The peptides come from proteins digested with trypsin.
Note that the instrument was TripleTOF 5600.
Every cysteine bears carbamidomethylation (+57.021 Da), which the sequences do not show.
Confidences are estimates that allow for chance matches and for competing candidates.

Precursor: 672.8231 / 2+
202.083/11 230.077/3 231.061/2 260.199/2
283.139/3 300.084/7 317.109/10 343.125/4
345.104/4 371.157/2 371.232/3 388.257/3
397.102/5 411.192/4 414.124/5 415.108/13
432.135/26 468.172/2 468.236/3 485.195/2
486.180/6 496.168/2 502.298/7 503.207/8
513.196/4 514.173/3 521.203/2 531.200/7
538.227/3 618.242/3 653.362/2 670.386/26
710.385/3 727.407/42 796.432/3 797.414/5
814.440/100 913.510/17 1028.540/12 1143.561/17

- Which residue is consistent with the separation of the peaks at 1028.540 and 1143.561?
  Delta = 115.021; match: aspartate (D) (residue mass 115.027).

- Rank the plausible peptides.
  SNDDVSGPANQLK
Chance of being right: 99%
Close rivals: none found

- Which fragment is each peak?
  {"260.20": "y2", "388.26": "y3", "502.30": "y4", "670.39": "y6", "727.41": "y7", "814.44": "y8", "913.51": "y9", "1028.54": "y10", "1143.56": "y11", "202.08": "b2", "317.11": "b3", "432.14": "b4", "531.20": "b5", "618.24": "b6", "371.23": "y3-NH3", "653.36": "y6-NH3", "710.39": "y7-NH3", "796.43": "y8-H2O", "797.41": "y8-NH3", "300.08": "b3-NH3", "414.12": "b4-H2O", "415.11": "b4-NH3", "513.20": "b5-H2O", "514.17": "b5-NH3", "503.21": "a5", "230.08": "internal ND", "231.06": "internal DD", "283.14": "internal PAN", "345.10": "internal NDD"}

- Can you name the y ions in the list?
  y2, y3, y4, y6, y7, y8, y9, y10 and y11.